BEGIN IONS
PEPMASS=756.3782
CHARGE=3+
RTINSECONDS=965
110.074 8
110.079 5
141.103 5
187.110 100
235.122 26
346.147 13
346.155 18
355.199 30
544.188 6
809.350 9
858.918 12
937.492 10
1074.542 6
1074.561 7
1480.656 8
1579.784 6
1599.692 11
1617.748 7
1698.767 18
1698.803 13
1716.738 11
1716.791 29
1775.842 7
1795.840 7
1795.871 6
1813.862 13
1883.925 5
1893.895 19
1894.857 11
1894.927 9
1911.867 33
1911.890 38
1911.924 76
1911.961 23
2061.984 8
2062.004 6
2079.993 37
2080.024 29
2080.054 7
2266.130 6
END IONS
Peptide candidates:
- HPEGQLKFHPDTDDVPVPAPA (very likely, 90%)
PTMs: none
Elemental formula: C102H151N27O32
Calculated monoisotopic mass: 2266.1018 Da
Precursor mass error: +4.8 ppm
Intensity explained: 43%
Protein match: Nucleobindin-1 (NUCB1, Q02818)
Protein's organism: Homo sapiens
Observed mass: 2266.113 Da
Stretches of unproven order: H1-P2, E3-F8, P10-D14, P18-A19, P20-A21
Ions assigned: 187.110 y2 | 355.199 y4 | 235.122 b2 | 937.492 b8 | 1074.542 b9 | 1617.748 b14 | 1716.791 b15 | 858.918 b15++ | 1813.862 b16 | 346.147 b3-H2O | 1599.692 b14-H2O | 1698.803 b15-H2O | 1795.840 b16-H2O | 1894.927 b17-H2O | 544.188 int(PDTDD) | 110.074 imm(H)

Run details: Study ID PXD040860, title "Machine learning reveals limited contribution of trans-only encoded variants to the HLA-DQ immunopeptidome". The biological material was derived from Homo sapiens. The sample: run type: fraction series; strain: IHW09084; material: HLA-homozygous B lymphoblastoid cells; medium: RPMI with 15% fetal bovine serum and sodium pyruvate; extract: HLA-DQ-bound peptides (SPVL3 antibody affinity eluate); fraction: RP-HPLC fraction 21. The peptides were analyzed without enzymatic digestion. Mass spectrometer: TripleTOF 5600.